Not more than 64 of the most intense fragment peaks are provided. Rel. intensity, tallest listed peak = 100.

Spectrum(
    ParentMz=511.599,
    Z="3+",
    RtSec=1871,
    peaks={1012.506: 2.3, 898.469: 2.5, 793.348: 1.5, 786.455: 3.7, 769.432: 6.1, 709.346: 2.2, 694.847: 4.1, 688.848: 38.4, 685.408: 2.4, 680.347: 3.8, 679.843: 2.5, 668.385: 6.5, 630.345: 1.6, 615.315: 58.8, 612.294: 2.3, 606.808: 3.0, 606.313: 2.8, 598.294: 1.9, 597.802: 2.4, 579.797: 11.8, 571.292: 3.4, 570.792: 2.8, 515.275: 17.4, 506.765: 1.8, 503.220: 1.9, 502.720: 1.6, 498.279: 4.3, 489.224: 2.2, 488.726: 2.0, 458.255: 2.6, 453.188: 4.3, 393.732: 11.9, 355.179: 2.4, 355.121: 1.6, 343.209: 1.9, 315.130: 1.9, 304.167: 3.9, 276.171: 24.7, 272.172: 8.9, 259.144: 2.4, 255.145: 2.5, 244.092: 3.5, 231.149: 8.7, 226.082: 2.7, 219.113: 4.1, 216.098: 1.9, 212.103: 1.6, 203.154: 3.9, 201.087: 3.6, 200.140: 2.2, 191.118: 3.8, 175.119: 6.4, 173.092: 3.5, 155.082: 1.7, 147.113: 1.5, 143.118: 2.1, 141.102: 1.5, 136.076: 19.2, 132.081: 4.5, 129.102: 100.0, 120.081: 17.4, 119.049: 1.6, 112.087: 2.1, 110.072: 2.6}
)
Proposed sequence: (cam)-VFAENETGLSRPR (0.90)
PTMs: carbamidomethylation on the N-terminus; Formula: C65H105N21O22; Calculated mass: 1531.7743 Da; Cleavages seen: 9 of 12; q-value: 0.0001
Peak assignments: imm. R-NH3 = 112.087 | imm. F = 120.081 | a1+ = 129.102 | internal-AE-CO = 173.092 | y1+ = 175.119 | internal-FA-CO = 191.118 | internal-AE = 201.087 | internal-EN-CO = 216.098 | internal-FA = 219.113 | internal-EN-H2O = 226.082 | internal-EN = 244.092 | y2-NH3+ = 255.145 | y2+ = 272.172 | a2+ = 276.171 | b2+ = 304.167 | internal-AEN = 315.130 | y6++ = 343.209 | y7++ = 393.732 | y8++ = 458.255 | y4-NH3+ = 498.279 | y9-NH3++ = 506.765 | y9++ = 515.275 | y10-H2O++ = 570.792 | y10-H2O++ 13C = 571.292 | y10++ = 579.797 | y11-H2O++ = 606.313 | y11-NH3++ = 606.808 | y11++ = 615.315 | y6-NH3+ = 668.385 | b12++ = 679.843 | b12++ 13C = 680.347 | y6+ = 685.408 | y12++ = 688.848 | y7-NH3+ = 769.432 | y7+ = 786.455 | y8-NH3+ = 898.469 | y9-NH3+ = 1012.506

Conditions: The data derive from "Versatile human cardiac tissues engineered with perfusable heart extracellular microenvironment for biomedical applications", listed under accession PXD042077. Species of origin: Sus scrofa domesticus. Porcine hearts decellularized and processed to ECM hydrogel; bottom-up proteomics digestion; LC-MS/MS on Q Exactive HF. Conditions of this sample: material: decellularized heart extracellular matrix hydrogel. Digestion of the proteins employed trypsin. Instrument: Q Exactive HF (fragmentation by HCD).